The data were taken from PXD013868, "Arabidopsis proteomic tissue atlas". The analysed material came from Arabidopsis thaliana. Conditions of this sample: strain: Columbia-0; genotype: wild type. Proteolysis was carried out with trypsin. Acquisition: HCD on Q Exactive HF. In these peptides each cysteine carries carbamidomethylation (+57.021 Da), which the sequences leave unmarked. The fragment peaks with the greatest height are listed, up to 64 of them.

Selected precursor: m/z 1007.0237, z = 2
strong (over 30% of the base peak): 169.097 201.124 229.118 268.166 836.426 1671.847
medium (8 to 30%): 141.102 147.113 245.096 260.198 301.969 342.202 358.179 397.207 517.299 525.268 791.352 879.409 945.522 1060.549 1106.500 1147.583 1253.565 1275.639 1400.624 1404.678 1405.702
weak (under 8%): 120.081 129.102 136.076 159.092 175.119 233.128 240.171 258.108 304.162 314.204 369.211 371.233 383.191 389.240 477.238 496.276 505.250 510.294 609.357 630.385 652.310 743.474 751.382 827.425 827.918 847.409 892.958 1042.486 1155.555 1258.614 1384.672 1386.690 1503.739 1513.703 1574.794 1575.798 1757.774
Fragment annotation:
ion	m/z
y1-18	129.102
internal PA-28	141.102
y1	147.113
internal PA	169.097
a2	201.124
b2	229.118
internal EQ	258.108
y2	260.198
internal PAV	268.166
a3	314.204
b3	342.202
y3-18	371.233
y3	389.240
internal PAVE	397.207
b5	510.294
y4	517.299
internal PAVEQ	525.268
b6	609.357
y5	630.385
y6	743.474
y15-18^2	827.425
y15-17^2	827.918
y15^2	836.426
y16^2	892.958
y8	945.522
y9	1060.549
y10	1147.583
b11	1155.555
b12-17	1253.565
y11-17	1258.614
y11	1275.639
y12-18	1386.690
y12	1404.678
y13	1503.739
y14	1574.794
y14+i	1575.798
y15	1671.847
Top hit: DLIPAVEQSDSDLIQEIK (confidence 0.99)
Calculated mass: 2012.0314 Da
Explained intensity: 76%